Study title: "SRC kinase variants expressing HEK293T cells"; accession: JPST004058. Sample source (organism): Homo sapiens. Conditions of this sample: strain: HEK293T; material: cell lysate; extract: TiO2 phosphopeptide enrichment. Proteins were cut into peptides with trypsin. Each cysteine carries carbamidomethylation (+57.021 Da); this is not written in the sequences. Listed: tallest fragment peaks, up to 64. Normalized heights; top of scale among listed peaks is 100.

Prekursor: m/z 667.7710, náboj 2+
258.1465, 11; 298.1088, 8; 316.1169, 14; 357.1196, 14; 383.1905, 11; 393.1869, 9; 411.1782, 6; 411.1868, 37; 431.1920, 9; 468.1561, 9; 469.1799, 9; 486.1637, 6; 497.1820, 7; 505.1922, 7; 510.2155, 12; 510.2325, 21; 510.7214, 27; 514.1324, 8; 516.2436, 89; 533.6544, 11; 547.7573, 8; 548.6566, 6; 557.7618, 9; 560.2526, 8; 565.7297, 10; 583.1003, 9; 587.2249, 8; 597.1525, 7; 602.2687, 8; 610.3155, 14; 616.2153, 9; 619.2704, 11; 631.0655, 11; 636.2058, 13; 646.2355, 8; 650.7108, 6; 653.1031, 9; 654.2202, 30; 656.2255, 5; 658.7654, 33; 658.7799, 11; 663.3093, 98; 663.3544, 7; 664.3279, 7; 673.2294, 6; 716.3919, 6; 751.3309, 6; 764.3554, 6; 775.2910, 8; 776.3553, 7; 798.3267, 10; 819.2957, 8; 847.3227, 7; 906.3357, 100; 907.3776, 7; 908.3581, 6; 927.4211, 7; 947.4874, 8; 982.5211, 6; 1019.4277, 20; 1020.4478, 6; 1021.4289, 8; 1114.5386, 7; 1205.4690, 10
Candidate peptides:
1. EGELY(ph)FPEDR (almost certain)
PTMs: phosphorylation on Y5
Chemical formula: C56H80N13O23P
Calculated monoisotopic mass: 1333.5228 Da
Explained intensity: 54%
Protein match: TAF6-like RNA polymerase II p300/CBP-associated factor-associated factor 65 kDa subunit 6L (TAF6L, Q9Y6J9)
Protein positions: 96-105
Order not fixed by the main ion series: G2-E3, P7-R10
Identified fragments:
  298.1088 b3-H2O
  316.1169 b3
  357.1196 internal LY(ph)
  411.1868 b4-H2O
  468.1561 internal ELY(ph)-H2O
  486.1637 internal ELY(ph)
  510.2155 y7++
  516.2436 y4
  565.7297 y8-H2O++
  654.2202 b5-H2O
  658.7654 precursor-H2O++
  663.3093 y5
  819.2957 b6
  906.3357 y6
  1019.4277 y7
  1205.4690 y9